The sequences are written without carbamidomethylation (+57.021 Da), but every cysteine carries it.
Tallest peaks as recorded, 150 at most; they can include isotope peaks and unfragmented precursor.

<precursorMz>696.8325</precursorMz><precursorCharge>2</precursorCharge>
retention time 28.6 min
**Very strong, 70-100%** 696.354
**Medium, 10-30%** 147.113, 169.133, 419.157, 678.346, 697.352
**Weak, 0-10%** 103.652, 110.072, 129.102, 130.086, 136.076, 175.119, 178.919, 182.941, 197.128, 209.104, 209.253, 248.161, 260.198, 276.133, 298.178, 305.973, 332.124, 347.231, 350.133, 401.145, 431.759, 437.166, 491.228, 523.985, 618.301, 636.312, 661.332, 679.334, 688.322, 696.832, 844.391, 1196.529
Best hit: (+26.02)-AVTNHSVYCSTK
Confidence in the match: fairly high
Modifications: an acetaldehyde adduct on the N-terminus | Precursor error: +0.1 ppm | Share of listed intensity explained: 28% | Bonds covered: 7 of 11 | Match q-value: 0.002 | Protein: L-xylulose reductase (DCXR, Q7Z4W1) | Order not fixed by the main ion series: A1-V2, V7-S10
Interpreted peaks:
a2 169.133
y1 147.113
b2 197.128
y1-H2O 129.102
precursor++ 696.832
imm Y 136.076
y7 844.391
imm H 110.072
y10 1196.529
y1-NH3 130.086
y2 248.161
b6 636.312
precursor-NH3++ 688.322
b3 298.178
y8++ 491.228
b6-H2O 618.301

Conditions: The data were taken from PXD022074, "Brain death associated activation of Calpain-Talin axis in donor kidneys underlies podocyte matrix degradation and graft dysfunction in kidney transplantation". The sample derives from Homo sapiens. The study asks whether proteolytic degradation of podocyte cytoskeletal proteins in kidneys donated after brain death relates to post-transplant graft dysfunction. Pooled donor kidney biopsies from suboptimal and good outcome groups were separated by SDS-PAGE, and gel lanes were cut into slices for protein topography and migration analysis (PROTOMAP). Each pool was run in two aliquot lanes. Experimental condition: run type: fraction series; material: kidney cortex biopsy, pooled; fraction: gel slice 19. The digesting enzyme was trypsin. Acquisition was done on Q Exactive HF.